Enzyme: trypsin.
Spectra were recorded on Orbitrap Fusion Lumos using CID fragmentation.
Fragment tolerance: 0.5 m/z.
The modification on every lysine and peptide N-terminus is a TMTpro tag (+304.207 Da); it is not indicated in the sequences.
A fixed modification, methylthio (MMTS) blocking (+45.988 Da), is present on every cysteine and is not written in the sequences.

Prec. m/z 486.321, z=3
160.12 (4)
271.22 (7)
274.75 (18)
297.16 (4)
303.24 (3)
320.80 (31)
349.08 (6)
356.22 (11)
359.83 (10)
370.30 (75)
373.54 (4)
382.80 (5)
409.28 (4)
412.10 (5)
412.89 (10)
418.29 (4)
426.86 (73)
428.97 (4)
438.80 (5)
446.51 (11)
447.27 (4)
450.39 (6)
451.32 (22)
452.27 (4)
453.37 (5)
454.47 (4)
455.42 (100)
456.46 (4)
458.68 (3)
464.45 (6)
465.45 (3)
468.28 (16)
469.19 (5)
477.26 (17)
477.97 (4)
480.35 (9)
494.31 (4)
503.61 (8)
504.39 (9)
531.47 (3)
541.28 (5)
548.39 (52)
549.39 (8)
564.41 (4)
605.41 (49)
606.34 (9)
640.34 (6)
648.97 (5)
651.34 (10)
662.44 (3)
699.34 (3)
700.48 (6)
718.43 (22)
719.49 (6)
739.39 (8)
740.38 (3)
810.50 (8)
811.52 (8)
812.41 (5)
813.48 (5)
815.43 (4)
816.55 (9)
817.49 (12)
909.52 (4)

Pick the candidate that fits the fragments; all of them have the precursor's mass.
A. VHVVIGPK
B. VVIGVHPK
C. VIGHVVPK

Pick A, VHVVIGPK. Matched b and y ions: 20 for A, 7 for B and 9 for C.

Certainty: 99%
Identified fragments:
- 451.32: y_1
- 548.39: y_2
- 274.75: y_2^2+
- 605.41: y_3
- 718.43: y_4
- 359.83: y_4^2+
- 817.49: y_5
- 409.28: y_5^2+
- 541.28: b_2
- 640.34: b_3
- 320.80: b_3^2+
- 739.39: b_4
- 370.30: b_4^2+
- 426.86: b_5^2+
- 909.52: b_6
- 455.42: b_6^2+
- 446.51: b_6-18^2+
- 480.35: precursor-18^3+
- 452.27: y_1 iso1
- 549.39: y_2 iso1
- 606.34: y_3 iso1
- 719.49: y_4 iso1
- 740.38: b_4 iso1